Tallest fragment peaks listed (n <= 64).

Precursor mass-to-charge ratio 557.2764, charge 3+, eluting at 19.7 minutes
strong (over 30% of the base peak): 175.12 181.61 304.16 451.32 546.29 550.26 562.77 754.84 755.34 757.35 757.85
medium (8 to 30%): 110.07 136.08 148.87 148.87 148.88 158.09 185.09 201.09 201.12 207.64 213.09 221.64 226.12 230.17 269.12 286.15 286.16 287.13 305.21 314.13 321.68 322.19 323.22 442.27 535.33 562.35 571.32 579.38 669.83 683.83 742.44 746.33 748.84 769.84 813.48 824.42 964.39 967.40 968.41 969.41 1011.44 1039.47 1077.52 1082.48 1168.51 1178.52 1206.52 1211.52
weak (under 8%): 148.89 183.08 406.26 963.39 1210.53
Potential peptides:
- [TMTpro]-HEAMITDLEER with a sodium ion in place of a proton (+21.982 Da) (unlocalised) (confidence 0.90)
Protein match: Myosin-9 (MYH9, P35579) | Location: 1025-1035 | Taxon: Homo sapiens
Marked peaks: {"304.16": "y2", "175.12": "y1", "546.29": "y4", "562.77": "b7++", "550.26": "y9++", "321.68": "b3++", "442.27": "b1", "110.07": "imm. H", "305.21": "intact tag", "286.16": "b2++", "1211.52": "y10-NH3", "1082.48": "y9-NH3", "683.83": "b9++", "571.32": "b2", "158.09": "y1-NH3", "221.64": "b1++", "287.13": "y2-NH3", "286.15": "y2-H2O", "1011.44": "y8-NH3", "1210.53": "y10-H2O"}

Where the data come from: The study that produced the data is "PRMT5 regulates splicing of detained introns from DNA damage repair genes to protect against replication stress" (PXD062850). This one is from Homo sapiens. Sample conditions: material: Merkel cell carcinoma cells. The protease here was trypsin. Spectra were acquired by HCD fragmentation; the instrument was Orbitrap Eclipse.